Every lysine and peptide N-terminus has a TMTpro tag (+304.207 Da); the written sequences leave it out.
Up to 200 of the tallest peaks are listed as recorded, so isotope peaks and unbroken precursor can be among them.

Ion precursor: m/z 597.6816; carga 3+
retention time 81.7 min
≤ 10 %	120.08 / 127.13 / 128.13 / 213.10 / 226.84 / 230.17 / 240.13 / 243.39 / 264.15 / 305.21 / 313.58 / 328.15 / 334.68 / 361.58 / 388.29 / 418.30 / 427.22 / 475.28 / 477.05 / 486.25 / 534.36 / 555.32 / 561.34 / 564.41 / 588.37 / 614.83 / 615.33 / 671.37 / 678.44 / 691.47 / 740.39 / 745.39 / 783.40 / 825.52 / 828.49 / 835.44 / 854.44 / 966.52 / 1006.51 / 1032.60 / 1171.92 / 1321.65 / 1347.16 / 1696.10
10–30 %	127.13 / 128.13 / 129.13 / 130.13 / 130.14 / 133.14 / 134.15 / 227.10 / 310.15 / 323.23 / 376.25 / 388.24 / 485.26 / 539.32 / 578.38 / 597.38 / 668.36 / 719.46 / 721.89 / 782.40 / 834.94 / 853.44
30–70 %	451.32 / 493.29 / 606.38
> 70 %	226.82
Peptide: AYENALFNLK
Confidence: 99%
Modifications: only the fixed ones
Molecular formula: C71[13C]14H133N15[15N]4O22
Calculated monoisotopic mass: 1790.0224 Da
Precursor mass error: +0.3 ppm
Cleavages seen: 9 of 9
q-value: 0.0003
Measured neutral mass: 1790.023 Da
Ion assignments:
m/z 451.32: y1
m/z 564.41: y2
m/z 678.44: y3
m/z 825.52: y4
m/z 376.25: b1
m/z 539.32: b2
m/z 668.36: b3
m/z 782.40: b4
m/z 853.44: b5
m/z 966.52: b6
m/z 120.08: imm F
m/z 305.21: whole tag
m/z 127.13: reporter ion
m/z 127.13: reporter ion
m/z 128.13: reporter ion
m/z 128.13: reporter ion
m/z 129.13: reporter ion
m/z 130.13: reporter ion
m/z 130.14: reporter ion
m/z 133.14: reporter ion
m/z 134.15: reporter ion
m/z 854.44: b5 isotope

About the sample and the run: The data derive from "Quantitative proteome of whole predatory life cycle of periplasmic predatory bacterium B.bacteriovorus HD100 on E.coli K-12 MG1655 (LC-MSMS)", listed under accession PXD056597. Sample species: Bdellovibrio bacteriovorus HD100. Experimental condition: strain: HD100 and K-12 MG1655; material: cell pellet; genotype: wild type; medium: Ca/HEPES buffer. Proteolysis: trypsin. Instrument used: Orbitrap Fusion Lumos.